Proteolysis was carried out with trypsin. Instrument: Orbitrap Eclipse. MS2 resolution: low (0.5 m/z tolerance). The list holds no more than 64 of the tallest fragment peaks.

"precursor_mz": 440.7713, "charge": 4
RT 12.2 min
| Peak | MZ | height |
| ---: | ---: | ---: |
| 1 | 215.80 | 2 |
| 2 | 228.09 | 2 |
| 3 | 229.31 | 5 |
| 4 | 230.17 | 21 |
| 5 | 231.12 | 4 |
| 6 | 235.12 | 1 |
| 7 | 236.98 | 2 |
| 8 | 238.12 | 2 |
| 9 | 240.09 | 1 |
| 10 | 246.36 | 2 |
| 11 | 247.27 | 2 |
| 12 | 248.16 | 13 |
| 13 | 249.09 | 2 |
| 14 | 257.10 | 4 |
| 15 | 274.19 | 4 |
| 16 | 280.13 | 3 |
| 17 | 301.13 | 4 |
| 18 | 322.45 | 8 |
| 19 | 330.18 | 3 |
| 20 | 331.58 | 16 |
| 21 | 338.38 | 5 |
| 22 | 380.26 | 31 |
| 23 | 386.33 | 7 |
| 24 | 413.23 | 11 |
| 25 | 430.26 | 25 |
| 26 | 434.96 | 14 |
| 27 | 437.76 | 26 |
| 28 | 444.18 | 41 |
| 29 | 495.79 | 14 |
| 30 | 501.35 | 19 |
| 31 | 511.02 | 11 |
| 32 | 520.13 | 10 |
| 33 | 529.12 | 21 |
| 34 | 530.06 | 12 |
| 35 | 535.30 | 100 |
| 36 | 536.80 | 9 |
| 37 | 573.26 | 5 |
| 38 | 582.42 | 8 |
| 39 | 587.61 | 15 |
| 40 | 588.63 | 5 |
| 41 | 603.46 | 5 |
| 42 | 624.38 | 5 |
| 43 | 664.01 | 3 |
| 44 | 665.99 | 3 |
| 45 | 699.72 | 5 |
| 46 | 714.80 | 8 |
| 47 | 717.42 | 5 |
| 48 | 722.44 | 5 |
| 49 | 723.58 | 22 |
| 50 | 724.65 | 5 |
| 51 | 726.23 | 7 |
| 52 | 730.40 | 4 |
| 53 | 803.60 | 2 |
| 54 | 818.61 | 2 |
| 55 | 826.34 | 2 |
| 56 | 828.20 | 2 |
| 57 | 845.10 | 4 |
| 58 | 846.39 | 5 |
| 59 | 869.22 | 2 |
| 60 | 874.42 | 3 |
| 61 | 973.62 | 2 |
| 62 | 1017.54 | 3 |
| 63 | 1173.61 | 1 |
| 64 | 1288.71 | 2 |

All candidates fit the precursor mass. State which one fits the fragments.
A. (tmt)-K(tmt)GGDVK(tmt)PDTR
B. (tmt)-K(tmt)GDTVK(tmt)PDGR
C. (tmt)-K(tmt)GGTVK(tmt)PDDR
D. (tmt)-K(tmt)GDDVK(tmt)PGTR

D.

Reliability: 99%
What each peak is: {"b3++": 380.26, "y4-NH3": 413.23, "y4": 430.26, "y6-H2O++": 434.96, "b4++": 437.76, "y6++": 444.18, "b8+++": 495.79, "y7++": 501.35, "y9++ or b1": 587.61, "b6++": 665.99, "b4": 874.42, "b5": 973.62, "y9": 1173.61}